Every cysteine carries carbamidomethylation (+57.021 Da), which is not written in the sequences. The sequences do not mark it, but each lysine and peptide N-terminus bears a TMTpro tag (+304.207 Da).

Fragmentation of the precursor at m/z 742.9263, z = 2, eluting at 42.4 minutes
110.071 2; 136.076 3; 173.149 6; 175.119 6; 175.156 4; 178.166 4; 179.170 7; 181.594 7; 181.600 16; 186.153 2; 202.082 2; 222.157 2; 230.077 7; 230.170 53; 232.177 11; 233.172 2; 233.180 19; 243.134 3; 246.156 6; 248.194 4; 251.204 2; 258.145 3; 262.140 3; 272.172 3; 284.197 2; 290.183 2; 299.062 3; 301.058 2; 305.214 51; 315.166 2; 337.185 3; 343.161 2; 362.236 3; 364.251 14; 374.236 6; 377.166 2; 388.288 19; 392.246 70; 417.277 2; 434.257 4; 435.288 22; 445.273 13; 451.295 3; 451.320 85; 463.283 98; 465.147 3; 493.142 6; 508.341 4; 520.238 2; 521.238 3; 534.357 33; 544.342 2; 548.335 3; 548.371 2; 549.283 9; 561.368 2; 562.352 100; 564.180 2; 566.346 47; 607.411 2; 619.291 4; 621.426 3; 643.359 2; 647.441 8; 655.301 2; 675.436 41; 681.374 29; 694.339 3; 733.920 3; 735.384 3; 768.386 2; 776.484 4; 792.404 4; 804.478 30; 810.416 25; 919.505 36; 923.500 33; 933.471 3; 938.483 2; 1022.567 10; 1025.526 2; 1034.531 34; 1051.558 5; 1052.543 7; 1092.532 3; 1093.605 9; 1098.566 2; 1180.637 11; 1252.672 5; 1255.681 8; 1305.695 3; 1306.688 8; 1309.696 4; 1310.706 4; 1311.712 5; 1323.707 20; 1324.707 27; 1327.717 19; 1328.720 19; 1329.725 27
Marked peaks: [(451.32, "y1 +K"), (566.35, "y2 +D"), (681.37, "y3 +D"), (810.42, "y4 +E"), (923.50, "y5 +L"), (1022.57, "y6 +V"), (1093.61, "y7 +A"), (392.25, "b1 +S"), (463.28, "b2 +A"), (562.35, "b3 +V"), (675.44, "b4 +L"), (804.48, "b5 +E"), (919.51, "b6 +D"), (1034.53, "b7 +D"), (548.34, "y2-H2O"), (792.40, "y4-H2O"), (445.27, "b2-H2O"), (544.34, "b3-H2O"), (364.25, "a1"), (435.29, "a2"), (534.36, "a3"), (647.44, "a4"), (776.48, "a5"), (733.92, "precursor-H2O^2+"), (243.13, "int. LE"), (284.20, "int. AVL"), (305.21, "cleaved tag")]
Possible identities:
1) SAVLEDDK (confidence 0.99)
Mods: only the fixed ones | Calculated mass: 1483.8379 Da | Intensity explained: 64% | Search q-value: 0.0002 | Protein match: Long-chain-fatty-acid--CoA ligase 1 (Acsl1, P41216) | Protein positions: 74-81 | Organism: Mus musculus | Precursor neutral mass: 1483.838 Da

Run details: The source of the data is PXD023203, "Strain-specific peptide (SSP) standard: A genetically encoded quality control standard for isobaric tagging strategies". Sample organism: Mus musculus. Sample conditions: material: liver; mixed channels: liver from 8 mouse strains (129S1/SvImJ, A/J, C57BL/6J, CAST/EiJ, NOD/ShiLtJ, NZO/HlLtJ, PWK/PhJ, WSB/EiJ). Enzyme used for proteolysis: trypsin. Tandem mass spectra were obtained on Orbitrap Eclipse by means of HCD fragmentation.